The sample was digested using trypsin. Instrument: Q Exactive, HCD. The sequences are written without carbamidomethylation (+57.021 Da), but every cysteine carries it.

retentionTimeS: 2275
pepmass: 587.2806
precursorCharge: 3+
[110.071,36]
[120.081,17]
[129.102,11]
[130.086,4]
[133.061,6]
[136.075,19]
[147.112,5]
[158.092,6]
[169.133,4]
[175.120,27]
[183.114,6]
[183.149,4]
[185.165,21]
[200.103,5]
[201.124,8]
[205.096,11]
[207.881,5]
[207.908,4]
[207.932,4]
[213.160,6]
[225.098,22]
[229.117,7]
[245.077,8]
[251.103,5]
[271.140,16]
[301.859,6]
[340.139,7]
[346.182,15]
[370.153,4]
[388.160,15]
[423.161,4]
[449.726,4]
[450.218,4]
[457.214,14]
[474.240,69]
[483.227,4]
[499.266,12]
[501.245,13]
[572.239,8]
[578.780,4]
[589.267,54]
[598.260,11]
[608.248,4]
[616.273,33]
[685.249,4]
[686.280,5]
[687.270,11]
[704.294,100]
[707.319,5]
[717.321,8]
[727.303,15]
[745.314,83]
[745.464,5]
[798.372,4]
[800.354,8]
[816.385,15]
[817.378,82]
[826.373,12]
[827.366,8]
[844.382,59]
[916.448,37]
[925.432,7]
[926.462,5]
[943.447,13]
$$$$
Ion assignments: 175.12 y1 +R, 346.18 y3 +GN, 474.24 y4 +Q, 589.27 y5 +D, 704.29 y6 +D, 817.38 y7 +L, 916.45 y8 +V, 225.10 b2 +HS, 388.16 b3 +Y, 501.25 b4 +L, 616.27 b5 +D, 745.31 b6 +E, 844.38 b7 +V, 943.45 b8 +V, 158.09 y1-NH3, 457.21 y4-NH3, 572.24 y5-NH3, 686.28 y6-H2O, 687.27 y6-NH3, 800.35 y7-NH3, 449.73 y8-H2O^2, 450.22 y8-NH3^2, 370.15 b3-H2O, 598.26 b5-H2O, 727.30 b6-H2O, 826.37 b7-H2O, 925.43 b8-H2O, 717.32 a6, 816.39 a7, 185.17 internal-VL-CO, 201.12 internal-LD-CO, 213.16 internal-VL, 229.12 internal-LD, 245.08 internal-DE, 251.10 internal-SY, 110.07 immonium H, 136.08 immonium Y
Candidate: HSYLDEVVLDDQGNR, probability 0.99
Mass error: +1.5 ppm; Backbone bonds with an ion: 12 of 14; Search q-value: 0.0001; Precursor neutral mass: 1758.820 Da; Residues the ladder does not order: H1-S2, G13-N14